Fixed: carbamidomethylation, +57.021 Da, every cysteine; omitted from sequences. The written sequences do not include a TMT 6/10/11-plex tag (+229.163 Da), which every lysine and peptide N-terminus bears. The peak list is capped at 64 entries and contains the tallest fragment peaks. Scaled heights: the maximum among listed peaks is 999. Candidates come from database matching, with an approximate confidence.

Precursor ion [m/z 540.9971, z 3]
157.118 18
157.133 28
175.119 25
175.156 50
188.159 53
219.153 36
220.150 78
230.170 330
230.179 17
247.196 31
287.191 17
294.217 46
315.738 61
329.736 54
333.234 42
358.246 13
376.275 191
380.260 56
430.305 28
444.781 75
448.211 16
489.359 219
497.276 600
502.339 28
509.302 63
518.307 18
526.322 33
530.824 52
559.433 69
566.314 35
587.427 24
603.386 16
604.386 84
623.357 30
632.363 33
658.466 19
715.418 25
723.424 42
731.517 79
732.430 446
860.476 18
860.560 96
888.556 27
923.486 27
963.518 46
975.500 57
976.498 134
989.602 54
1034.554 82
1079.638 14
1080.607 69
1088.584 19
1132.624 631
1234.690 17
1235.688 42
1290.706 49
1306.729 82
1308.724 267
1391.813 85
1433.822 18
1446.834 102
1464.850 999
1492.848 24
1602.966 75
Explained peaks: 376.275 is y1 +K; 489.359 is y2 +I; 604.386 is y3 +D; 963.518 is y6 +TEE; 1034.554 is y7 +A; 587.427 is b1 +K; 294.217 is b1^2+; 658.466 is b2 +A; 329.736 is b2^2+; 380.260 is b3^2+ +T; 888.556 is b4 +E; 444.781 is b4^2+; 509.302 is b5^2+ +E; 1132.624 is b6 +D; 623.357 is b7^2+ +I; 715.418 is y4-18; 559.433 is a1; 731.517 is a3; 860.560 is a4; 230.170 is whole tag
Possible identities:
  KATEEDIK	99%
PTMs: only the fixed ones
Formula: C63[13C]12H128N13[15N]3O22
Theoretical neutral mass: 1619.9703 Da
Precursor mass error: -0.5 ppm
Cleavages seen: 7 of 7
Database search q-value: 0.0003
Measured neutral mass: 1619.969 Da
Residues whose order the peaks leave open: none

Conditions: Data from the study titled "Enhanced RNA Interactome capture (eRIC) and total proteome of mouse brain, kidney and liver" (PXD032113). The sample was prepared from Mus musculus. Ex vivo enhanced RNA interactome capture (eRIC) was used to define the RNA-bound proteomes of mouse brain, kidney and liver, comparing UV-crosslinked organ cryosections with non-crosslinked controls and with the total proteome input. The sample: strain: C57BL/6J; genotype: wild type. The proteins had been digested by trypsin. Instrument | Orbitrap Fusion Lumos.